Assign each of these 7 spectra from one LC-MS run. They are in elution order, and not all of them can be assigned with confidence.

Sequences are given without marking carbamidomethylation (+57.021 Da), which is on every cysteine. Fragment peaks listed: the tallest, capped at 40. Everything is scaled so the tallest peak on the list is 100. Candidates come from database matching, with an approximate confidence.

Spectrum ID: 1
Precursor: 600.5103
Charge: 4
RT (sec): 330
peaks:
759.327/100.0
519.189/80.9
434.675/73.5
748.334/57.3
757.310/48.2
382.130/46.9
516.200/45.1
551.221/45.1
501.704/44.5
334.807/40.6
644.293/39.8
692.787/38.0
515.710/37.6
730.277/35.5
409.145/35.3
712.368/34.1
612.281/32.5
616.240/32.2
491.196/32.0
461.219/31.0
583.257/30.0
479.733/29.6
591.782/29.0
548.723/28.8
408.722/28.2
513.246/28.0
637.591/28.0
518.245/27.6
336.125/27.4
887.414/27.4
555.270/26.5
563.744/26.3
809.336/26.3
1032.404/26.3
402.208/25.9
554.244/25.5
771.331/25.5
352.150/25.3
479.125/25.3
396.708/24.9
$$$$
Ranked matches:
1) HEDHPHNYAPANEKN(deam)GNYYK - 0.85
Chemical formula: C105H143N31O35; Matched intensity: 32%; Bond coverage: 8 of 19; Measured neutral mass: 2398.012 Da; Order not fixed by the main ion series: H1-D3, H6-Y8, P10-E13, G16-K20
Fragment matches: 644.293 is y_5, 759.327 is y_6, 887.414 is y_7, 382.130 is b_3, 519.189 is b_4, 616.240 is b_5, 515.710 is b_8++, 551.221 is b_9++, 491.196 is a_4, 583.257 is internal-PHNYA

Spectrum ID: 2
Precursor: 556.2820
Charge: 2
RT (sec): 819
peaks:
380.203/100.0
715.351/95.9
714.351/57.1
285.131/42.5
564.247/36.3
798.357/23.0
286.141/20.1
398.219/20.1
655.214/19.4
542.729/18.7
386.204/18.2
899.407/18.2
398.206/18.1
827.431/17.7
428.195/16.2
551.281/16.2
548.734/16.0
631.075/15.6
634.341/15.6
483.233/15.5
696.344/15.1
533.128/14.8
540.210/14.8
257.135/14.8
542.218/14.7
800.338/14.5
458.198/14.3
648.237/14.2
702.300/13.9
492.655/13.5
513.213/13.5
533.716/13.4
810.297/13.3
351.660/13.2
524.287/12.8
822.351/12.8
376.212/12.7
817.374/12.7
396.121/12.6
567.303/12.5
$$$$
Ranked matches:
1) HFIPQMT(-h2o)AGK - 0.30
Measured neutral mass: 1110.549 Da
Fragment matches: 714.351 is y_7, 827.431 is y_8, 285.131 is b_2, 398.219 is b_3, 483.233 is b_9++, 696.344 is y_7-H2O, 380.203 is b_3-H2O, 257.135 is a_2

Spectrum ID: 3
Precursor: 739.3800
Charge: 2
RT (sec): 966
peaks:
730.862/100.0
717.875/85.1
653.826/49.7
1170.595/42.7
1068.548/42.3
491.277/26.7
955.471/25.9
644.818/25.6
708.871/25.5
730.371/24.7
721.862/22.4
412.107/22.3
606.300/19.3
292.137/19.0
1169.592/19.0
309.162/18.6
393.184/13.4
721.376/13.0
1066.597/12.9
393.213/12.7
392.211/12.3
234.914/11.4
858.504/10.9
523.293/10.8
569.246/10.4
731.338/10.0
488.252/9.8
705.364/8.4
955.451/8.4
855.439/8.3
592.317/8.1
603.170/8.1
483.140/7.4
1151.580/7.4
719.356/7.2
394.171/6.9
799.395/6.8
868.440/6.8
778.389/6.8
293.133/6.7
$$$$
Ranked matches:
1) K(carb)HTLSYVDVSTGK - 0.75
2) (carb)-KHTLSYVDVSTGK - 0.15
Measured neutral mass: 1476.745 Da
Fragment matches (top candidate): 392.211 is y_4, 491.277 is y_5, 606.300 is y_6, 705.364 is y_7, 868.440 is y_8, 955.471 is y_9, 1068.548 is y_10, 1169.592 is y_11, 653.826 is y_12++, 309.162 is b_2, 523.293 is b_4, 1151.580 is y_11-H2O, 644.818 is y_12-H2O++, 292.137 is b_2-NH3, 393.184 is b_3-NH3, 592.317 is b_5-H2O, 855.439 is b_7-NH3, 730.371 is p-H2O++, 730.862 is p-NH3++

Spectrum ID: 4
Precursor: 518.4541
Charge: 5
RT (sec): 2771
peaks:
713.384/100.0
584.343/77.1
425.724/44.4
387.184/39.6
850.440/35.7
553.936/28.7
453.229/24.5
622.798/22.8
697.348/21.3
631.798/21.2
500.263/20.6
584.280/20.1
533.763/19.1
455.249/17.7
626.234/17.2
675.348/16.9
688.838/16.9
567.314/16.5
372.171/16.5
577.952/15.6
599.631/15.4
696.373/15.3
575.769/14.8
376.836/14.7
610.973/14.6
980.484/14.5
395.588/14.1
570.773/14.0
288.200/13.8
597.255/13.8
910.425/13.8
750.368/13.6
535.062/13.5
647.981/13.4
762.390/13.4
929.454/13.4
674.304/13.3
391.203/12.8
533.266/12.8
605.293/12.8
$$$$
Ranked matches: no reliable match
Measured neutral mass: 2587.234 Da

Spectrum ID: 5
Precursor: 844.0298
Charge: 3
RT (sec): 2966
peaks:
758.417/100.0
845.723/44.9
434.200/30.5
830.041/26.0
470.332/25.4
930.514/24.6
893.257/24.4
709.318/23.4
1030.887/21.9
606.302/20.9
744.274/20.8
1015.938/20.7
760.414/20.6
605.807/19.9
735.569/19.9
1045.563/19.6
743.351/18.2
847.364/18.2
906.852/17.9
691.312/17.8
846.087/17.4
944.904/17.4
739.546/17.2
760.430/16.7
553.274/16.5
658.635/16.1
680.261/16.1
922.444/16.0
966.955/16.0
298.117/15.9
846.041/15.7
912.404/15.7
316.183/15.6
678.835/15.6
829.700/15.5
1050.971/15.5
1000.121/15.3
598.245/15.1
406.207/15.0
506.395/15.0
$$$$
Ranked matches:
1) YNGVFQECCQAEDK(carb)GACLLPK - 0.25
Measured neutral mass: 2529.068 Da
Fragment matches: 470.332 is y_4, 758.417 is y_7, 434.200 is b_4, 709.318 is b_6, 1030.887 is b_17++, 691.312 is b_6-H2O, 906.852 is b_15-NH3++, 406.207 is a_4

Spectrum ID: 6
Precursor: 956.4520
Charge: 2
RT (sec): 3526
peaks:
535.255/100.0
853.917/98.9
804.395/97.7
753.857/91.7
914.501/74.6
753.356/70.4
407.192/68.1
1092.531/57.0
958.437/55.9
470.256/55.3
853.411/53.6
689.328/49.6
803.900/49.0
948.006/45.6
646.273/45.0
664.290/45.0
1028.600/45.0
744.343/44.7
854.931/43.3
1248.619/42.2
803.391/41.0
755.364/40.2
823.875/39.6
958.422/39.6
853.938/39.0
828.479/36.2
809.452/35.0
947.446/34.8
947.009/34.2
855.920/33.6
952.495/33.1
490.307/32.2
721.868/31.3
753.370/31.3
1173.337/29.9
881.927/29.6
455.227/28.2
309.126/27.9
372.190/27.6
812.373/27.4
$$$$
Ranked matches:
1) YLEEERPFAIEQVTGM - 0.95
Chemical formula: C85H130N20O28S; Matched intensity: 44%; Bond coverage: 8 of 15; Measured neutral mass: 1910.889 Da; Order not fixed by the main ion series: Y1-E3, P7-I10, V13-T14
Fragment matches: 407.192 is y_4, 535.255 is y_5, 1092.531 is y_10, 753.857 is y_13++, 664.290 is b_5, 1248.619 is b_10, 689.328 is b_11++, 753.370 is b_12++, 853.411 is b_14++, 881.927 is b_15++, 646.273 is b_5-H2O, 744.343 is b_12-H2O++, 947.446 is p-H2O++, 470.256 is internal-IEQV, 853.917 is b_14++ isotope

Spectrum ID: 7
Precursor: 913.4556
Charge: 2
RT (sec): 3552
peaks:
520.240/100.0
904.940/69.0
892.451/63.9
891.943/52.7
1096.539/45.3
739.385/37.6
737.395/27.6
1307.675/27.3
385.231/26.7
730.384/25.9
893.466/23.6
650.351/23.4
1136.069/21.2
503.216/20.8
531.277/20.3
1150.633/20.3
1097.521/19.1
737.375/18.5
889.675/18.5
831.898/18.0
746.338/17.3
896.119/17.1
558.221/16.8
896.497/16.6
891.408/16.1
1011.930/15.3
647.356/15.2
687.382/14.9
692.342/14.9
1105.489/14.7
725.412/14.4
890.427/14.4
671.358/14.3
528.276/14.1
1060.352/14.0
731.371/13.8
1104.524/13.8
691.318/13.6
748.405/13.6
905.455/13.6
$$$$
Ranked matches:
1) YGQK(carb)PLPFDSLNTFR - 0.40
Measured neutral mass: 1824.897 Da
Fragment matches: 650.351 is y_5, 737.395 is y_6, 1096.539 is y_9, 739.385 is y_12++, 520.240 is b_4, 730.384 is b_6, 503.216 is b_4-NH3, 904.940 is p-NH3++

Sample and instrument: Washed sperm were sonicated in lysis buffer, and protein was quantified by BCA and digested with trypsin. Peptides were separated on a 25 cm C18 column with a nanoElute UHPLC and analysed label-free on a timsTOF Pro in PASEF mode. The sample: organism: Macaca fascicularis; material: sperm. Proteins were cut into peptides with trypsin. Acquisition was done on timsTOF Pro.